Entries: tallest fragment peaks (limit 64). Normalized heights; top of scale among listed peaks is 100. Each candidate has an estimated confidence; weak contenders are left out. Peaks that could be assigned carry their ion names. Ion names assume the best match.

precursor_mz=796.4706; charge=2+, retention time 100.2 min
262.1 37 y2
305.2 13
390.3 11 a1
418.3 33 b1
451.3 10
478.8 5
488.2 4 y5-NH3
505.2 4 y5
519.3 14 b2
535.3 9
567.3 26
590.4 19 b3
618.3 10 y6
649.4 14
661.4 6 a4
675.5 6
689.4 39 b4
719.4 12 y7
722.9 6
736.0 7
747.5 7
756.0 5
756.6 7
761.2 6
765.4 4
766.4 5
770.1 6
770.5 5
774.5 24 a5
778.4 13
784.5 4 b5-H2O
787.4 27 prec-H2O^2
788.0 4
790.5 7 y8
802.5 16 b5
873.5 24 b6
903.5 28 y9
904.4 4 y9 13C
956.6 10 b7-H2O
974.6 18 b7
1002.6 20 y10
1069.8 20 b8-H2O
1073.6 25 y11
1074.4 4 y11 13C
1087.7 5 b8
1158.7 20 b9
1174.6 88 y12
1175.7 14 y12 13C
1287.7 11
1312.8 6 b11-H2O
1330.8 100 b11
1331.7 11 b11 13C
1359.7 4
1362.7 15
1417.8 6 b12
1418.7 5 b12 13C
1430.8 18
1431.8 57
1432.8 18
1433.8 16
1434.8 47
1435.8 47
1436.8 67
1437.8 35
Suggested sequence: (+304.21)-LTAVLATLAGDSR, very strong, 99%
Monoisotopic mass: 1590.9266 Da | Share of listed intensity explained: 58% | Bond coverage: 11 of 12 | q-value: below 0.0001 | Neutral mass: 1590.927 Da | Order not shown by the fragments: G10-D11

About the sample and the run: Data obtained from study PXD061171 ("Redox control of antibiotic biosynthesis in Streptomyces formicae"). Biological source: Streptomyces formicae. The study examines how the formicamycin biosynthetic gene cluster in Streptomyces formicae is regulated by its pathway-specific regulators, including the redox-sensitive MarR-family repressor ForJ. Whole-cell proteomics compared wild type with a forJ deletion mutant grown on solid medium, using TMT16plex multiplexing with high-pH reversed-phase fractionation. Sample details: material: whole-cell biomass; medium: SFM agar; time: 5 days growth. The digestion used trypsin. Data were collected with CID fragmentation on Orbitrap Eclipse. Fragment tolerance: 0.5 m/z.